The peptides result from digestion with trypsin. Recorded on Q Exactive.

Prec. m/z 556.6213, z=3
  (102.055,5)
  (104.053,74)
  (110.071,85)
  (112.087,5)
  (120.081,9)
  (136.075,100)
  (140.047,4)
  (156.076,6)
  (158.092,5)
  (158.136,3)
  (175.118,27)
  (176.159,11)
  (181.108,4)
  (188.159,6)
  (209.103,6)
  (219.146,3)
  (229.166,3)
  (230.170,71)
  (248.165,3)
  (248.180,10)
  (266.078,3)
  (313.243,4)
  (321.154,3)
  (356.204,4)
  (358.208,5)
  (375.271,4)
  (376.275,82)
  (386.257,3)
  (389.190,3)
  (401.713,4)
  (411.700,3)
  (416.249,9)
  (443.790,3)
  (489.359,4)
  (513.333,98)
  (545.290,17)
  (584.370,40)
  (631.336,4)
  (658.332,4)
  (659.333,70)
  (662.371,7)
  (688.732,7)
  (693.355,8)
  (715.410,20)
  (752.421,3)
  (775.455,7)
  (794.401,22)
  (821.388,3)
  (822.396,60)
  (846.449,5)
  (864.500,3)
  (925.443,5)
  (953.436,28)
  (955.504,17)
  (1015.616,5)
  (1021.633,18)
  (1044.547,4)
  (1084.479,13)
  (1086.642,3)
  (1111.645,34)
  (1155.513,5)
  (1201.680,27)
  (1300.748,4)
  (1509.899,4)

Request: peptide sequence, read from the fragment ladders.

The neutral mass is 1666.842 Da for the 3+ precursor at m/z 556.6213.

Reading the y ions from the C-terminus, with water plus a proton (19.018) as the start:
y1 376.275: +357.257 = K(+229.16)
y2 513.333: +137.058 = H
y3 584.370: +71.037 = A
y4 715.410: +131.040 = M
y5 846.449: +131.039 = M
Gap between the last y ion and the whole peptide (MH+): 821.40 = a gap (residues unknown)

The b ions, taken from the N-terminus, build up from a proton (1.007):
b1 416.249: +415.242 = W with the terminal +229.16
b2 545.290: +129.041 = E
b3 659.333: +114.043 = N
b4 822.396: +163.063 = Y
b5 953.436: +131.040 = M
b6 1084.479: +131.043 = M
b7 1155.513: +71.034 = A
The whole peptide (MH+ - H2O) lies 494.33 above the last b ion, matching a gap (could be H + K(+229.16), in either order)

matched_peptide = (+229.16)-WENYMMAHK(+229.16); calculated_mass = 1666.837 Da.

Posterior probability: 99%
Interpreted peaks: 376.275 = y1 | 513.333 = y2 | 584.370 = y3 | 715.410 = y4 | 358.208 = y4^2+ | 846.449 = y5 | 416.249 = b1 | 545.290 = b2 | 659.333 = b3 | 822.396 = b4 | 953.436 = b5 | 1084.479 = b6 | 1155.513 = b7 | 631.336 = a3 | 794.401 = a4 | 925.443 = a5 | 181.108 = AH-CO internal | 209.103 = AH internal | 102.055 = immonium E | 104.053 = immonium M | 110.071 = immonium H | 136.075 = immonium Y | 230.170 = intact tag